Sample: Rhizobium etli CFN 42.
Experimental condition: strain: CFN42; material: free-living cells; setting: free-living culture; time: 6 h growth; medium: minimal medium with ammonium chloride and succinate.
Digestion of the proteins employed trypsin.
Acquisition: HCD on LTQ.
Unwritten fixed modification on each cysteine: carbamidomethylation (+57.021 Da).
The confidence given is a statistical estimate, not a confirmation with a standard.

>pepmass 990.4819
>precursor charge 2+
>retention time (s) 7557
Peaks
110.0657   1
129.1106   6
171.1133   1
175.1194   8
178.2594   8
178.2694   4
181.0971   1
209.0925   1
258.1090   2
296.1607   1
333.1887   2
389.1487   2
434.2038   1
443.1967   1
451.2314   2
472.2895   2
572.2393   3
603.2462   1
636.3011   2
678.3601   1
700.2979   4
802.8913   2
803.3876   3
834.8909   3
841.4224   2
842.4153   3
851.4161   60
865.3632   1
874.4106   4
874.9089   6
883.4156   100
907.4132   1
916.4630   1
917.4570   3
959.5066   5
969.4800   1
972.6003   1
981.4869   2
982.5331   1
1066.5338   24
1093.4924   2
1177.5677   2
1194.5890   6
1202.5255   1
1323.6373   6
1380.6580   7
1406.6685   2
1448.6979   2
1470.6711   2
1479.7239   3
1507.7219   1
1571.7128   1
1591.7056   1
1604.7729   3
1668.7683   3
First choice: LTPPTM[+15.9949]EQPQYNIFER
Estimated confidence: possible, 50%
Not ruled out: ITPPTM[+15.9949]EQPQYNIFER - possible, 50%
I/L variants: identical fragment masses.
Neutral mass: 1978.949 Da
Fragment assignments under the best match: 175.12 y1 | 258.11 int EQ | 296.16 int TPP | 434.20 y3-NH3 | 443.20 int PPTM[+15.9949] | 451.23 y3 | 572.24 int PPTM[+15.9949]E | 603.25 int PTM[+15.9949]EQ | 678.36 y5 | 700.30 int PPTM[+15.9949]EQ | 802.89 y13-CH4SO^2+ | 803.39 y13-CH4SO^2+ M+1 | 834.89 y13^2+ | 841.42 y6 | 851.42 y14-CH4SO^2+ | 874.41 y14-H2O^2+ | 874.91 y14-NH3^2+ | 883.42 y14^2+ | 969.48 y7 | 1066.53 y8 | 1177.57 y9-NH3 | 1194.59 y9 | 1323.64 y10 | 1406.67 y11-CH4SO | 1470.67 y11 | 1507.72 y12-CH4SO | 1571.71 y12 | 1604.77 y13-CH4SO | 1668.77 y13